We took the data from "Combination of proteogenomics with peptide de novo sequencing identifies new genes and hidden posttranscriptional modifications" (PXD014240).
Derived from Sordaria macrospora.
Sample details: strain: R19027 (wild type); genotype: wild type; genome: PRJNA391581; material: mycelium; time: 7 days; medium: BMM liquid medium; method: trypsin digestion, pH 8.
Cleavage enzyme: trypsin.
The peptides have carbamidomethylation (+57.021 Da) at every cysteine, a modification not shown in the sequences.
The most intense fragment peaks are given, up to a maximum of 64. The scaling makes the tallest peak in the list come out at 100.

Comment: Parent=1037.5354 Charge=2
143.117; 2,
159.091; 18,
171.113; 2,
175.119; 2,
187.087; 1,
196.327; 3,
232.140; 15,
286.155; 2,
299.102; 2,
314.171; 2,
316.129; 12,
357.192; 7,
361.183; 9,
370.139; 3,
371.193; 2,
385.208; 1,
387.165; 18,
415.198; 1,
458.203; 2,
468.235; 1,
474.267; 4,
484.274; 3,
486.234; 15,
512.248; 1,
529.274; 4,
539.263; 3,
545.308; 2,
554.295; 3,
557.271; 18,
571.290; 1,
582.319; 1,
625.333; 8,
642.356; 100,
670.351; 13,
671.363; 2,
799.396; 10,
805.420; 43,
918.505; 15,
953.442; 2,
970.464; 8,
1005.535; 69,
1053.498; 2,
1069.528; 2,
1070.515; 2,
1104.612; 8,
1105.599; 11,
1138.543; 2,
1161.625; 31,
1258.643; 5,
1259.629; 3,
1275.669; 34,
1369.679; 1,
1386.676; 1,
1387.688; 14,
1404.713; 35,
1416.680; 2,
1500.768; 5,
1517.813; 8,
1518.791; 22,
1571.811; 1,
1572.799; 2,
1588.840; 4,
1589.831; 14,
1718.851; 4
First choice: AVWEALENGVSLYPALEGR 99%
PTMs: none | Elemental formula: C94H144N24O29 | Calculated mass: 2073.0531 Da | Mass error: +1.5 ppm | Backbone bonds with an ion: 17 of 18 | Taxon: Sordaria macrospora
Peak annotations:
143.117; 2 a2,
159.091; 18 imm(W),
171.113; 2 b2,
175.119; 2 y1,
187.087; 1 ?,
196.327; 3 ?,
232.140; 15 y2,
286.155; 2 int. VW,
299.102; 2 ?,
314.171; 2 int. EAL,
316.129; 12 int. WE,
357.192; 7 b3,
361.183; 9 y3,
370.139; 3 ?,
371.193; 2 int. ALEG,
385.208; 1 ?,
387.165; 18 int. WEA,
415.198; 1 int. VWE,
458.203; 2 ?,
468.235; 1 ?,
474.267; 4 y4,
484.274; 3 ?,
486.234; 15 b4,
512.248; 1 ?,
529.274; 4 a5,
539.263; 3 b5-H2O,
545.308; 2 y5,
554.295; 3 ?,
557.271; 18 b5,
571.290; 1 ?,
582.319; 1 ?,
625.333; 8 y6-NH3,
642.356; 100 y6,
670.351; 13 b6,
671.363; 2 ?,
799.396; 10 b7,
805.420; 43 y7,
918.505; 15 y8,
953.442; 2 b9-NH3,
970.464; 8 b9,
1005.535; 69 y9,
1053.498; 2 ?,
1069.528; 2 b10,
1070.515; 2 ?,
1104.612; 8 y10,
1105.599; 11 ?,
1138.543; 2 b11-H2O,
1161.625; 31 y11,
1258.643; 5 y12-NH3,
1259.629; 3 ?,
1275.669; 34 y12,
1369.679; 1 ?,
1386.676; 1 ?,
1387.688; 14 y13-NH3,
1404.713; 35 y13,
1416.680; 2 ?,
1500.768; 5 y14-NH3,
1517.813; 8 ?,
1518.791; 22 ?,
1571.811; 1 y15-NH3,
1572.799; 2 ?,
1588.840; 4 y15,
1589.831; 14 ?,
1718.851; 4 ?